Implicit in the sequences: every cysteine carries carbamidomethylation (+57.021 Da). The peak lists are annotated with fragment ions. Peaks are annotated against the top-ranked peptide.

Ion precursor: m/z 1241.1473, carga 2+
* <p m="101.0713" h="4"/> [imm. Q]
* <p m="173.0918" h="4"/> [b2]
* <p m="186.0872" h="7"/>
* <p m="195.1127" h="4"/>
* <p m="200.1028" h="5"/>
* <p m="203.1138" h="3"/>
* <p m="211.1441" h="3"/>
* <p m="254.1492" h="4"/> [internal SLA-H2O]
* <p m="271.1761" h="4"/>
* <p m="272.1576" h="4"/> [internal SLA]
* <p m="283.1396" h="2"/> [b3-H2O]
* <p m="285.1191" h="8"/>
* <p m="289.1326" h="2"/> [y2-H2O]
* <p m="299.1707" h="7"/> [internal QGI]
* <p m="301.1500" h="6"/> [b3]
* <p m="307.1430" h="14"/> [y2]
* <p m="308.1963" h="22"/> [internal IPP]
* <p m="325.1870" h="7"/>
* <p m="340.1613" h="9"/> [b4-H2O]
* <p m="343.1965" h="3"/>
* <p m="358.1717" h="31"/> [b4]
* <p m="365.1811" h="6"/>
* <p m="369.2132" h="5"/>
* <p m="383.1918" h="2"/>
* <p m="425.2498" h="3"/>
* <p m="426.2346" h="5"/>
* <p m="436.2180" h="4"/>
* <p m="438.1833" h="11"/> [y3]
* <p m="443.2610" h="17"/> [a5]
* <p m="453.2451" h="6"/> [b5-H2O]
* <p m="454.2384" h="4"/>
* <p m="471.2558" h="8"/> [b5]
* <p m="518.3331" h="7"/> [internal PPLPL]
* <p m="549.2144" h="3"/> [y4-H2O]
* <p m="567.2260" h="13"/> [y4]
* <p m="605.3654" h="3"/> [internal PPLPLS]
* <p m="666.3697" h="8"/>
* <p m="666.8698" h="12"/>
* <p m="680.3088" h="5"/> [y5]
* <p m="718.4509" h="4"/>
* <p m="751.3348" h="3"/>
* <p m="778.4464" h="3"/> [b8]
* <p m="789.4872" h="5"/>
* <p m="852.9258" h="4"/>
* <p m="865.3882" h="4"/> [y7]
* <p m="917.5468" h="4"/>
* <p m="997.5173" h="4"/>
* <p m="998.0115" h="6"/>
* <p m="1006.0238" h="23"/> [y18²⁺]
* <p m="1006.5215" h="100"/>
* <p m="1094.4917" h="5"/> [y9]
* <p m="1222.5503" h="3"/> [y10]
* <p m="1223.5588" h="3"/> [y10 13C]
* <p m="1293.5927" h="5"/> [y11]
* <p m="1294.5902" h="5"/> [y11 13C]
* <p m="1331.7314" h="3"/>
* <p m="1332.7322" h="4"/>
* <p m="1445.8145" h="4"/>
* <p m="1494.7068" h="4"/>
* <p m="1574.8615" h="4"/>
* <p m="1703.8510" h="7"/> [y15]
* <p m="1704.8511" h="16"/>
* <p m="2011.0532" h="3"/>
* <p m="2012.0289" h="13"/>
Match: TAQGIPPLPLSLAQTQNAIEMCK
How sure: confident, 99%
Mods: only the fixed ones
Matched intensity: 47%
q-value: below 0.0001
Protein: Aconitate hydratase B (acnB, A0AAI8QH17)
Organism: Helicobacter cinaedi
Observed mass: 2480.280 Da
Order not shown by the fragments: T1-A2, P6-L8, P9-L12, T15-Q16, N17-A18, C22-K23

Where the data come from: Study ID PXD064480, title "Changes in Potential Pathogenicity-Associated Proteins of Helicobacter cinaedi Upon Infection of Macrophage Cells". organism=Helicobacter cinaedi CCUG 18818 = ATCC BAA-847. Conditions of this sample: strain: ATCC BAA-847. The digestion used trypsin. Data were collected on Q Exactive HF.